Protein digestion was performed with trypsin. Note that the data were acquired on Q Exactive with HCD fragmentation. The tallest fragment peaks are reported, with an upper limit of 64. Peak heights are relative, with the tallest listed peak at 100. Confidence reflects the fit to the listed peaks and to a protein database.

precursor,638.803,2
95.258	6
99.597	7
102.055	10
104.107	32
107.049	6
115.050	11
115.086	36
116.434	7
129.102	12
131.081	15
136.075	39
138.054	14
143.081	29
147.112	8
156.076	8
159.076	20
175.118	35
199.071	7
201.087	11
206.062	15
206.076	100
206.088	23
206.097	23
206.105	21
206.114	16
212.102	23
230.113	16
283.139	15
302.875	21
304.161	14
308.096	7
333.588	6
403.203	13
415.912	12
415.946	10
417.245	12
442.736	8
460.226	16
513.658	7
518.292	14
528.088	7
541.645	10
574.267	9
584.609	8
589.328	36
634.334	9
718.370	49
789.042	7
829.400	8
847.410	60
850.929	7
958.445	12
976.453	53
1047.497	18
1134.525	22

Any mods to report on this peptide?
Yes: deamidation on Q7.

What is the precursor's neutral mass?
That works out to 1275.591 Da: (m/z − 1.00728) × 2.

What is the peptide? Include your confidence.
  AASAEEQ[+0.9840]ATIER | 99%

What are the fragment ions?
y7 847.410
y8 976.453
y6 718.370
a2 115.086
y5 589.328
y1 175.118
b2 143.081
b3-18 212.102
y10 1134.525
int AS 159.076
y9 1047.497
b3 230.113
int AS-28 131.081
b4-18 283.139
y4 518.292
y2 304.161
y8-18 958.445
y3 417.245
int AE 201.087
Imm-E 102.055
y7-18 829.400